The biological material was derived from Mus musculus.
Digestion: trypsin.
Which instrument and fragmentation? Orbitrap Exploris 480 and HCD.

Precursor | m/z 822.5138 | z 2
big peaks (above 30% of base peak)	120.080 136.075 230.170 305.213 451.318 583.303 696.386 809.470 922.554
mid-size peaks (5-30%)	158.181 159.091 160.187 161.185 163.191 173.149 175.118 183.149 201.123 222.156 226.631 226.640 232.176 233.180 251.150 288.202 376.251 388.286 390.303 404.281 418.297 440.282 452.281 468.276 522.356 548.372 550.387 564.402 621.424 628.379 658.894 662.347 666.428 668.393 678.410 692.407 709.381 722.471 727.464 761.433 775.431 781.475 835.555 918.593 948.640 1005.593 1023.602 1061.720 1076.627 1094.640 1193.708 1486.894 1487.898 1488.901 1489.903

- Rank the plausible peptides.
  [TMTpro]-YDILLTAVK[TMTpro] (confidence 0.99)

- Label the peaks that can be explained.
  Imm-Y (136.08); tag ion (305.21); a1 (440.28); y1 (451.32); b1 (468.28); y7-H2O++ (522.36); y2 (550.39); b2 (583.30); y3 (621.42); a3 (668.39); b3 (696.39); y4 (722.47); a4 (781.48); b4 (809.47); y5 (835.56); b5 (922.55); y6 (948.64); b6-H2O (1005.59); b6 (1023.60); y7 (1061.72); b7-H2O (1076.63); b7 (1094.64); b8 (1193.71)